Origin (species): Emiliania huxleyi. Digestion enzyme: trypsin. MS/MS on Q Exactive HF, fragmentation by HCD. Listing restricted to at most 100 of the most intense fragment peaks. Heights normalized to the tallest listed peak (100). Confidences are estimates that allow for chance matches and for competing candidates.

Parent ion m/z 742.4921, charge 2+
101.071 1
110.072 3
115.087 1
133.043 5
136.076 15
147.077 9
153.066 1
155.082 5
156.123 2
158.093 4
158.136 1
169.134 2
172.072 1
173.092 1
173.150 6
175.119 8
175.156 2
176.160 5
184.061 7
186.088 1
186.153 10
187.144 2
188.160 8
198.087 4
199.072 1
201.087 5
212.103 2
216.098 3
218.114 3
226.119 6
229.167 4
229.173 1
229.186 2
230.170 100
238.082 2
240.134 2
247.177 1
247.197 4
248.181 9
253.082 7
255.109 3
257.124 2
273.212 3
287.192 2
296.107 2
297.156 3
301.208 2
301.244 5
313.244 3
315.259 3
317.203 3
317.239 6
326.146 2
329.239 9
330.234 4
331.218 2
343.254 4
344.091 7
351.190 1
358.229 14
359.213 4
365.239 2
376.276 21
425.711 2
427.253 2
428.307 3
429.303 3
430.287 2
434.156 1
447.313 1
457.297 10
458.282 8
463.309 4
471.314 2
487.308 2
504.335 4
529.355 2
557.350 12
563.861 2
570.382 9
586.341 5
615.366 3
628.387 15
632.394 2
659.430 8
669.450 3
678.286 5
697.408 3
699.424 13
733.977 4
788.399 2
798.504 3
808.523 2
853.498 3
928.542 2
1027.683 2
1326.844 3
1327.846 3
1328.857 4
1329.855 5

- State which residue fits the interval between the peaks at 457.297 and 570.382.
  With a residue mass of 113.084, leucine or isoleucine (L/I) matches the gap of 113.085.

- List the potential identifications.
  [TMT6plex]-QVLVRPVSK[TMT6plex] (very strong)

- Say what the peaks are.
  230.17 (whole tag), 376.28 (y1), 358.23 (b1), 457.30 (b2), 570.38 (b3), 659.43 (y4), 330.23 (a1), 733.98 (p-NH3 2+), 463.31 (y2), 669.45 (b4), 798.50 (y5-NH3), 429.30 (a2), 808.52 (b5-NH3), 1027.68 (y7), 101.07 (imm. Q)

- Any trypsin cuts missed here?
  No site was missed.

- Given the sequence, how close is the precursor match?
  The deviation from the calculated m/z of 742.4899 is +3.0 ppm.